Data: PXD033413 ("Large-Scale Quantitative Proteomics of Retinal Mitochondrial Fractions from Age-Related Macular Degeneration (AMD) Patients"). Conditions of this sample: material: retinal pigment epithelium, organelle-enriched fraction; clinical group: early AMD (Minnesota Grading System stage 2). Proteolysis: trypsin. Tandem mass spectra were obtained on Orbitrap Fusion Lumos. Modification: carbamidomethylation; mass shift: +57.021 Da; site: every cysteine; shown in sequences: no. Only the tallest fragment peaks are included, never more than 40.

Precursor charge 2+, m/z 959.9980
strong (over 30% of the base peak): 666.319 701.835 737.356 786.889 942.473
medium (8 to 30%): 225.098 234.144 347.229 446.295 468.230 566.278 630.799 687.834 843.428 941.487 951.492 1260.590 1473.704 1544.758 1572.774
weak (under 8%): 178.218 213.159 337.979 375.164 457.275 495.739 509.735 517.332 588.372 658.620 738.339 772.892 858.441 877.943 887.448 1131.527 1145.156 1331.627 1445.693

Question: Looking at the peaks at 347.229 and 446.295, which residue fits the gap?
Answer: Difference 99.066, in line with valine (V) (residue mass 99.068).

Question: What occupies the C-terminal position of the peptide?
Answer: Lysine, written K.

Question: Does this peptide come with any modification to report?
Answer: No, nothing to report.

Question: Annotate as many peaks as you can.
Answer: y2 (234.144) | y3 (347.229) | y4 (446.295) | y5 (517.332) | y6 (588.372) | b2 (225.098) | b4 (468.230) | b8 (858.441) | b9^2 (509.735) | b10^2 (566.278) | b11 (1260.590) | b11^2 (630.799) | b12 (1331.627) | b12^2 (666.319) | b13^2 (701.835) | b14 (1473.704) | b14^2 (737.356) | b15 (1572.774) | b15^2 (786.889) | b16^2 (843.428) | b17-H2O^2 (877.943) | p-NH3^2 (951.492) | VL internal (213.159)

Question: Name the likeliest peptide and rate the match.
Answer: SHSRPVGHCLEAAAVLSK (prob. 0.99)

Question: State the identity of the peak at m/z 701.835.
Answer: Ion b13^2 is the peak at m/z 701.835: the first 13 residues (SHSRPVGHCLEAA), charge 2+.